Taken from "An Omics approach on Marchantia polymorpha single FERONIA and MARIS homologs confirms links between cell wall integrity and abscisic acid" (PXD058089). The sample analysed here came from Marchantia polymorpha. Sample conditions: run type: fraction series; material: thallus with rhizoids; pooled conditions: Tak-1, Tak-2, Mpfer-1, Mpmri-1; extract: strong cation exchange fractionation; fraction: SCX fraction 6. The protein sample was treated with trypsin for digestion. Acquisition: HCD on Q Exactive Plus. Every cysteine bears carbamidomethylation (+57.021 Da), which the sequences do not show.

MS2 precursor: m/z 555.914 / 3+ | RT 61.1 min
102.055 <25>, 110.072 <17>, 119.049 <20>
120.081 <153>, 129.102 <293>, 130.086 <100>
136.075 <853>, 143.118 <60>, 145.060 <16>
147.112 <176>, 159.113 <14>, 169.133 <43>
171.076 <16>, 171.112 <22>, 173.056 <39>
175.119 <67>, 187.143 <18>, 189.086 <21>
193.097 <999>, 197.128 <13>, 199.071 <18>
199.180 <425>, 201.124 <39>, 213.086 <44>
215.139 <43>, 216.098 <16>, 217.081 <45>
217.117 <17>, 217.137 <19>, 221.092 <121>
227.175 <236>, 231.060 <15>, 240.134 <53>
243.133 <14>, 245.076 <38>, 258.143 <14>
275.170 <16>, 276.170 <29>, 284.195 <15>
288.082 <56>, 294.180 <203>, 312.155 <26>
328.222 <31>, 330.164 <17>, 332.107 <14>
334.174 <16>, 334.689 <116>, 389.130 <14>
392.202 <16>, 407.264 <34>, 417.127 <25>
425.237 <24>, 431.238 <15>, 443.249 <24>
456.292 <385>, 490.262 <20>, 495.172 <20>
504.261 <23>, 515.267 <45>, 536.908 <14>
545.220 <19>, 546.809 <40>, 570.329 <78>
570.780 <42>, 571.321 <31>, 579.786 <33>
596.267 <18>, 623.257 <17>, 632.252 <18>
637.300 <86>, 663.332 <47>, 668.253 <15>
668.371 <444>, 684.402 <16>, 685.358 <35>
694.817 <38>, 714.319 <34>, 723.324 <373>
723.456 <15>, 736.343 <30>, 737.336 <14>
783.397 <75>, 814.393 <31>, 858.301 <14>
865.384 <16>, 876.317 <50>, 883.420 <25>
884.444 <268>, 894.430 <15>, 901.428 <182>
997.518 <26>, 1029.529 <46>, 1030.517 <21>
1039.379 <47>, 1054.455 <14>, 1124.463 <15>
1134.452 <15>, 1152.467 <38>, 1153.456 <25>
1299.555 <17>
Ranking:
#1 GYGDDEKSEDYLFK	0.99
Mods: none | Chemical formula: C74H104N16O28 | Intensity explained: 58% | Protein match: Uncharacterized protein (AXG93_1154s1320, A0A176WRB7) | Protein's organism: Marchantia polymorpha | Observed mass: 1664.720 Da | Order taken from the database: none
Ions assigned:
102.055	imm. E
120.081	imm. F
129.102	y1-H2O
130.086	y1-NH3
136.075	imm. Y
145.060	internal GD-CO
147.112	y1
173.056	internal GD
189.086	internal SE-CO
193.097	a2
199.071	internal SE-H2O
217.081	internal SE
221.092	b2
231.060	internal DD
240.134	internal EK-H2O
245.076	internal DE
258.143	internal EK
276.170	y2-H2O
288.082	internal GDD
294.180	y2
332.107	internal SED
334.174	y5-H2O²⁺
407.264	y3
417.127	internal GDDE
495.172	internal SEDY
515.267	y8²⁺
536.908	y13³⁺
570.329	y4
570.780	y9-H2O²⁺
579.786	y9²⁺
637.300	y10²⁺
685.358	y5
694.817	y11²⁺
714.319	y12-H2O²⁺
723.324	y12²⁺
814.393	y6
883.420	y7-H2O
901.428	y7
1029.529	y8